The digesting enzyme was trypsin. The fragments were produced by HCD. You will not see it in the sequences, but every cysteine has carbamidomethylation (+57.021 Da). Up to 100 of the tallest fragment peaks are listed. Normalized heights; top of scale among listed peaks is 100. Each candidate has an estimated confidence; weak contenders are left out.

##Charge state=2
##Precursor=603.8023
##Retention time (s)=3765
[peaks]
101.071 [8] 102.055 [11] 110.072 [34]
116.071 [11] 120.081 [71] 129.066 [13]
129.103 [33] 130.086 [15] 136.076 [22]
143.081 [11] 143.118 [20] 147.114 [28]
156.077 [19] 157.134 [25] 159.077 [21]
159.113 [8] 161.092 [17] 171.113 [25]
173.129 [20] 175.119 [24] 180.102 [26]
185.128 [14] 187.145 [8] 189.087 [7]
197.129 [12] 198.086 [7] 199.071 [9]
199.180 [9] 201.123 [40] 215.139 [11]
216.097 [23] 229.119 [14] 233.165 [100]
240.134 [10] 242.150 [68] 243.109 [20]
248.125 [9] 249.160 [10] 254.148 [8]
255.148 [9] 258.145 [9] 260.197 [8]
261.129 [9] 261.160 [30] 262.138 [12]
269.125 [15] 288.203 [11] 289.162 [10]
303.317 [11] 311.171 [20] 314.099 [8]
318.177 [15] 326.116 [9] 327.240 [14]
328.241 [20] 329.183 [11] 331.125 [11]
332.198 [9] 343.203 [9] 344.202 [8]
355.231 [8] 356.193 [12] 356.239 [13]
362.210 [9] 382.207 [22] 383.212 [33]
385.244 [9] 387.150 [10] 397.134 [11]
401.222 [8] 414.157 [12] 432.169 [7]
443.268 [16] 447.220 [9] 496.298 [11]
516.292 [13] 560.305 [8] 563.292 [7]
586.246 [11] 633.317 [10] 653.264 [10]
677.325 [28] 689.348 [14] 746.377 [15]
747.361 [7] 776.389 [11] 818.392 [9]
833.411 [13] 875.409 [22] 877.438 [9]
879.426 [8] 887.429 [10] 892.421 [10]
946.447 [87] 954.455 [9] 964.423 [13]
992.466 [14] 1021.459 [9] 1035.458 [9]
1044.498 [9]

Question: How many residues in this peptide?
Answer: Peptide length = 11 residues.

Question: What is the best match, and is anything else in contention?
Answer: FIAGEELEGNK
Estimated confidence: almost certain
Other possibilities: none close

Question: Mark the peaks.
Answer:
immonium E: 102.055
immonium F: 120.081
y1-H2O: 129.103
y1-NH3: 130.086
y1: 147.114
a2: 233.165
internal-IAG: 242.150
b2: 261.160
y3: 318.177
b3: 332.198
internal-AGEE: 387.150
y4: 447.220
y5: 560.305
y6: 689.348
y7: 818.392
y8: 875.409
b9: 946.447

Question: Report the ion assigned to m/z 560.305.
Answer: The peak at m/z 560.305 is y5: the last 5 residues (LEGNK), charge 1+.

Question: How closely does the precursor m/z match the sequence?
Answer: Against the calculated m/z of 603.8037, the error is -2.3 ppm.

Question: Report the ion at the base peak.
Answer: m/z 233.165, ion a2, the first 2 residues (FI), charge 1+, minus CO.

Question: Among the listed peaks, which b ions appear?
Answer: b2, b3 and b9.